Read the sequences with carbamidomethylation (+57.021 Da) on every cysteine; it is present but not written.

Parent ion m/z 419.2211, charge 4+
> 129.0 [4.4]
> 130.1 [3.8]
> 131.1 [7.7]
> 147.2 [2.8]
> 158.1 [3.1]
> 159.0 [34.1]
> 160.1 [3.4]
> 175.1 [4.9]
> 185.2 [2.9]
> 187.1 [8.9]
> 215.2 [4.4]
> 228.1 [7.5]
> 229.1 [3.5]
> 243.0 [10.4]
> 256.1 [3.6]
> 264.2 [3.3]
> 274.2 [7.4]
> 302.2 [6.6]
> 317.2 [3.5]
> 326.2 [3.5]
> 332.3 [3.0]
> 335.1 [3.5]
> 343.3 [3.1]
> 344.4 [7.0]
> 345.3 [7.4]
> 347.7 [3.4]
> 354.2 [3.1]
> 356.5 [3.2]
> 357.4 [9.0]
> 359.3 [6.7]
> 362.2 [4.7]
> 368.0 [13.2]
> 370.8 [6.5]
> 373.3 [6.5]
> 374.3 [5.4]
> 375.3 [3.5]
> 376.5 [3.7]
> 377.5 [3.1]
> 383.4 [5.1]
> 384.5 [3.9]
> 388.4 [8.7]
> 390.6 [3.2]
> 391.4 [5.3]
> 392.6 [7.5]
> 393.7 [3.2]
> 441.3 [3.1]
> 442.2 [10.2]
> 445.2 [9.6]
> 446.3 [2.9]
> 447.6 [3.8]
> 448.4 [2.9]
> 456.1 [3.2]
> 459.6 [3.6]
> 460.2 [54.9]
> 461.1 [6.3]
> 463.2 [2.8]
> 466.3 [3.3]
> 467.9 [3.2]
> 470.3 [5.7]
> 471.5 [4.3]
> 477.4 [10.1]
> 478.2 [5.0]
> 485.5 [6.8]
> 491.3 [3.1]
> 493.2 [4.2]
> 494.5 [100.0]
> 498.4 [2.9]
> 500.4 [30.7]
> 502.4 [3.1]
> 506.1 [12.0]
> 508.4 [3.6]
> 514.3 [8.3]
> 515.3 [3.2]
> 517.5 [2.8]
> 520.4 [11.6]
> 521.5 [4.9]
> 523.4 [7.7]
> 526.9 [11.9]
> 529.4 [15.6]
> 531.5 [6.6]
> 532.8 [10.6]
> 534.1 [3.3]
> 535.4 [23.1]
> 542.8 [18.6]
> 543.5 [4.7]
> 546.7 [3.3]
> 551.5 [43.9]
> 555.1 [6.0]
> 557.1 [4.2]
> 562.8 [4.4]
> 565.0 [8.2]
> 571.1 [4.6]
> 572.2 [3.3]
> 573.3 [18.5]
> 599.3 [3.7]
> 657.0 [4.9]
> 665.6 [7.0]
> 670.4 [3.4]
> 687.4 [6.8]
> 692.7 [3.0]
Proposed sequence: ASDADLNWNNLKGKK (confidence 0.98)
Modifications: none
Chemical formula: C72H116N22O24
Calculated monoisotopic mass: 1672.8533 Da
Precursor mass error: +1.2 ppm
Matched intensity: 32%
Bond coverage: 3 of 14
Observed mass: 1672.855 Da
Stretches of unproven order: A1-S2, A4-L6, N7-K15
Assigned peaks:
274.2,b3+
368.0,y9+++
442.2,b5-H2O+ or y4-H2O+
460.2,y4+ or b5+
494.5,y8++ or b9++
506.1,y13+++
551.5,y9++ or b10++
573.3,y5+ or b6+

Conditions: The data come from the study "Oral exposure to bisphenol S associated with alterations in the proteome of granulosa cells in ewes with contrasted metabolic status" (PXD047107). Biological source: Ovis aries. Sample details: strain: Ile-de-France; material: granulosa cells from preovulatory follicles; fraction: gel band 1. The proteins underwent trypsin digestion. Spectra from LTQ Orbitrap Velos. The fragment scans are low resolution (about ±0.5 m/z).